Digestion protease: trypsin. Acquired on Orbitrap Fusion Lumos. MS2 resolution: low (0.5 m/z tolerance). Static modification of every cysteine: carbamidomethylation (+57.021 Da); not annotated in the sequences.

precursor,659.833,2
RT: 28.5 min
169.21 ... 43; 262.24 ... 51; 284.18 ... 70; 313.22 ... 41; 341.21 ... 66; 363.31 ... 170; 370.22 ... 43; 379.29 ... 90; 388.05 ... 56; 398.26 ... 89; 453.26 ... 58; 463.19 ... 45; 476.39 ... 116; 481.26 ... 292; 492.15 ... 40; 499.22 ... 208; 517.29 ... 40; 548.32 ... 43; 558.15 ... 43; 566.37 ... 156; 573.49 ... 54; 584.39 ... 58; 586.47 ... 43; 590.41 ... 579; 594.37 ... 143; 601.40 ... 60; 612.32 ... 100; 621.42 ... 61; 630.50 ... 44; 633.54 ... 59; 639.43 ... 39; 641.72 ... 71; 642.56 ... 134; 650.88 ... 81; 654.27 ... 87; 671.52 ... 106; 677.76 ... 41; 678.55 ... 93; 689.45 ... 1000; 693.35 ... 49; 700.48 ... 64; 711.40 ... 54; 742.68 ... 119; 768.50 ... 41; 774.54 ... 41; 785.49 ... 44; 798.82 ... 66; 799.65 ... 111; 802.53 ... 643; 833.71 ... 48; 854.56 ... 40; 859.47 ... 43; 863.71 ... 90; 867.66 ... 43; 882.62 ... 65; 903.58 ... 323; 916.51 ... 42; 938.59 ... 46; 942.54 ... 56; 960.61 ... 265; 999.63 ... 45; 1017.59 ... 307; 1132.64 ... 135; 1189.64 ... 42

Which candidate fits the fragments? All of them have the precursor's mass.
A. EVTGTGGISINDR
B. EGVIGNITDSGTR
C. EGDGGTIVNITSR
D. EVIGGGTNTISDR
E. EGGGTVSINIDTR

Candidate C. Counting the matched b and y ions gives 5 for A, 5 for B, 15 for C, 3 for D and 3 for E.

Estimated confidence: very strong
Ion assignments: 169.21 b2-18, 262.24 y2, 284.18 b3-18, 341.21 b4-18, 363.31 y3, 398.26 b5-18, 476.39 y4, 481.26 y9^2, 499.22 b6-18, 517.29 b6, 590.41 y5, 612.32 b7-18, 650.88 precursor-18^2, 671.52 y6-18, 689.45 y6, 711.40 b8-18, 785.49 y7-17, 802.53 y7, 903.58 y8, 938.59 b10-18, 942.54 y9-18, 960.61 y9, 999.63 y10-18, 1017.59 y10, 1132.64 y11, 1189.64 y12